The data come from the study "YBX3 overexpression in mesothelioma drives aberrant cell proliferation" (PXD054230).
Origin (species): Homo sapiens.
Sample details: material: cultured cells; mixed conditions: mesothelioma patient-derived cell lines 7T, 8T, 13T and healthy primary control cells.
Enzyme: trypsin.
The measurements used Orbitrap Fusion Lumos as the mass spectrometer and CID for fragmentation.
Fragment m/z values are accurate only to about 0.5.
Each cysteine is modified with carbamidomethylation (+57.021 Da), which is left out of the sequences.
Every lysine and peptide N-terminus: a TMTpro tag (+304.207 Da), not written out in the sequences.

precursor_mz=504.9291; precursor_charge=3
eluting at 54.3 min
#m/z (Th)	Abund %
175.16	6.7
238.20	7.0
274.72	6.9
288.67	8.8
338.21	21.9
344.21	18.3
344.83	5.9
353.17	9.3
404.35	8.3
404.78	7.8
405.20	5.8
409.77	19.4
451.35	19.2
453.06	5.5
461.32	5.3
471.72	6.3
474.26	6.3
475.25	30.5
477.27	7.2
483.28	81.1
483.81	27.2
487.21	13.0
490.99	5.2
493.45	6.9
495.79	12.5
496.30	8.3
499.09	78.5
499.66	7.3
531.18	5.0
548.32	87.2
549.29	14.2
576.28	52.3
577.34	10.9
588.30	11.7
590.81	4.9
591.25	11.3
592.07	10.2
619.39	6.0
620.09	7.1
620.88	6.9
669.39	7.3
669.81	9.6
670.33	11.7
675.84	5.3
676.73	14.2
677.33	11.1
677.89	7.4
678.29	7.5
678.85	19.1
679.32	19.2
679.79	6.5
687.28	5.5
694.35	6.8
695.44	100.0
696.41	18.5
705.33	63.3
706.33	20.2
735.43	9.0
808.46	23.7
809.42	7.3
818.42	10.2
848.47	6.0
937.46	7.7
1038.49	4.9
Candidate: RDHHSTHYR (low)
Observed mass: 1511.765 Da
Peak assignments:
- y1, 175.16
- y3++, 238.20
- y4++ or b2++, 288.67
- y2, 338.21
- b1, 461.32
- y3, 475.25
- precursor-H2O+++, 499.09
- a2, 548.32
- y4 or b2, 576.28
- b7++, 588.30
- b8++, 670.33
- b3-H2O, 695.44
- b6, 1038.49